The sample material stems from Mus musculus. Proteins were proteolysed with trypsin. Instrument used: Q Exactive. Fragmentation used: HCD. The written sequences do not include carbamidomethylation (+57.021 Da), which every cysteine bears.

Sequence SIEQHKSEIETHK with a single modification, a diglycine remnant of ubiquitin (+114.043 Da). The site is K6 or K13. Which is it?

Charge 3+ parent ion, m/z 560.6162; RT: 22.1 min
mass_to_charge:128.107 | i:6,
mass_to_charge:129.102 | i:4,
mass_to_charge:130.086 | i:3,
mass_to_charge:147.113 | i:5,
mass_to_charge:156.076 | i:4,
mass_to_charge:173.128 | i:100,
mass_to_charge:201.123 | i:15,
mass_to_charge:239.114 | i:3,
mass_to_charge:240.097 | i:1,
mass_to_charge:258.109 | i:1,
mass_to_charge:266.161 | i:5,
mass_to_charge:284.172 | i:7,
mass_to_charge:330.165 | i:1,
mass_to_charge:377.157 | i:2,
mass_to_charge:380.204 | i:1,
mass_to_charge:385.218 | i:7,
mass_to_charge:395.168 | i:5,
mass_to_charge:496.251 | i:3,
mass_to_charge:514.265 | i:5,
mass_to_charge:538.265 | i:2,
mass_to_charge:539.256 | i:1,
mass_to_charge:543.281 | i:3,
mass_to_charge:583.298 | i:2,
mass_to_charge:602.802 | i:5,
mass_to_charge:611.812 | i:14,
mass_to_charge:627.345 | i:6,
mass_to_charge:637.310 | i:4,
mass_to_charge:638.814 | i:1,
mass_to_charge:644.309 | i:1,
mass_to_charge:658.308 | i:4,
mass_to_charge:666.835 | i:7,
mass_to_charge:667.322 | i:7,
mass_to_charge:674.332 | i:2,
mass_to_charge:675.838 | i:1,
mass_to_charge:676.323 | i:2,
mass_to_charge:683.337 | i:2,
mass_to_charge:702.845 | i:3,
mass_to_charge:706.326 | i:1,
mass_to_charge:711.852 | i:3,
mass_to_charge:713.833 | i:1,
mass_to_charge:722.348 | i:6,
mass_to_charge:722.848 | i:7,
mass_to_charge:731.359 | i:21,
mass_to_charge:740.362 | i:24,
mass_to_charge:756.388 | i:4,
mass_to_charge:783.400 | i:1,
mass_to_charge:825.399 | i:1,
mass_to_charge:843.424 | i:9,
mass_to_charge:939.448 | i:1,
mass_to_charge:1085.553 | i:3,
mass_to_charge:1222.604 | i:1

It is on K6, making the peptide SIEQHK(+114.04)SEIETHK. Modification at K6 explains y2 at 284.172, y3 at 385.218 and y7 at 843.424; modification at K13 does not.

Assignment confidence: 99%
Fragment matches:
- y1, 147.11
- y2, 284.17
- y3, 385.22
- y4, 514.27
- y5, 627.35
- y6, 756.39
- y7, 843.42
- y8, 1085.55
- y8++, 543.28
- y9, 1222.60
- y9++, 611.81
- y10++, 675.84
- y11++, 740.36
- b2, 201.12
- b3, 330.17
- y1-H2O, 129.10
- y1-NH3, 130.09
- y2-H2O, 266.16
- y4-H2O, 496.25
- y7-H2O, 825.40
- y9-H2O++, 602.80
- y10-H2O++, 666.84
- y10-NH3++, 667.32
- y11-H2O++, 731.36
- a2, 173.13
- internal-TH, 239.11
- internal-EQ-H2O, 240.10
- internal-EQ, 258.11
- internal-EQH-H2O, 377.16
- internal-HK(+114.04), 380.20
- internal-EQH, 395.17